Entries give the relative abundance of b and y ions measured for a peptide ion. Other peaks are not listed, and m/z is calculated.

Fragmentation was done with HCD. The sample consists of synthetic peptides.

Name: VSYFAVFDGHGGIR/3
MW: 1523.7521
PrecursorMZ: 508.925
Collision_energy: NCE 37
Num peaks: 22
175.119 140 y1
187.108 210 b2
270.156 80 y5^2
288.203 20 y2
298.667 150 y6^2
345.224 50 y3
350.171 20 b3
356.180 140 y7^2
402.246 330 y4
429.714 400 y8^2
479.249 190 y9^2
497.239 10 b4
514.767 110 y10^2
539.305 140 y5
568.277 10 b5
588.301 50 y11^2
596.326 939 y6
711.353 599 y7
858.422 999 y8
957.490 330 y9
1028.527 310 y10
1175.596 90 y11

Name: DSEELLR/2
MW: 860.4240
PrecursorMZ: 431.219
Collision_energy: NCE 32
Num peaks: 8
175.119 529 y1
203.066 210 b2
288.203 410 y2
332.109 40 b3
401.287 579 y3
530.330 999 y4
659.372 829 y5
746.404 90 y6

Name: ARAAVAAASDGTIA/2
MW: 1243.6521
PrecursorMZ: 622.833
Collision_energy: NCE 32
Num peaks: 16
203.139 441 y2
306.185 151 b7^2
341.703 267 b8^2
370.220 46 b4
385.219 128 b9^2
442.733 81 b10^2
469.288 221 b5
471.244 139 b11^2
521.767 151 b12^2
540.325 302 b6
611.362 662 b7
682.399 709 b8
769.432 325 b9
884.458 383 b10
941.480 349 b11
1042.528 999 b12